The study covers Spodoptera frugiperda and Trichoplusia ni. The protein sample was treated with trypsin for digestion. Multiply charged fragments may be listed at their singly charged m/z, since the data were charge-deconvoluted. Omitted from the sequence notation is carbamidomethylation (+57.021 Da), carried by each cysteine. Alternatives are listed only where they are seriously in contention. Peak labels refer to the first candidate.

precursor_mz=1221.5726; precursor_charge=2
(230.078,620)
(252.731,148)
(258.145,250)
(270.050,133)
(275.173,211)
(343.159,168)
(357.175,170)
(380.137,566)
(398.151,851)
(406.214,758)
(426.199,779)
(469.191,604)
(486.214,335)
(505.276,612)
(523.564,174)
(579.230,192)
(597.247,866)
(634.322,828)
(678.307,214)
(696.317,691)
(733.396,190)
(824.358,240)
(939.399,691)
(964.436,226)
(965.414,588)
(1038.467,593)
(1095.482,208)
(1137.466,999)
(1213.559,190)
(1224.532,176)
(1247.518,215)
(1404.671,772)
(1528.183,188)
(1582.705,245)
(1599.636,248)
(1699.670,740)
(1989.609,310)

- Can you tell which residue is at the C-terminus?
  Residue: lysine (K).

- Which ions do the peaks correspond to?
  258.145 y2-17, 275.173 y2, 357.175 int. EQV, 380.137 b3-18, 398.151 b3, 406.214 y3, 469.191 b4, 505.276 y4, 579.230 b5-18, 597.247 b5, 634.322 y5, 678.307 b6-18, 696.317 b6, 733.396 y6, 824.358 b7, 939.399 b8, 1038.467 b9, 1095.482 b10, 1224.532 b11, 1404.671 y12

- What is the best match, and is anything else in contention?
  1) EMHAQVQDVGEDLEQVEVMQK, 0.99

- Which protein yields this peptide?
  Spectrin alpha chain isoform X1 (LOC118262349, A0A9R0DVP7, Spodoptera frugiperda), residues 1094 to 1114 (other genes whose proteins hold it: 1).

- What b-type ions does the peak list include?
  b3, b4, b5, b6, b7, b8, b9, b10 and b11.

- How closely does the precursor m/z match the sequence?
  The m/z calculates to 1221.5674, so the error is +4.2 ppm.

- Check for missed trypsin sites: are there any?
  There are none.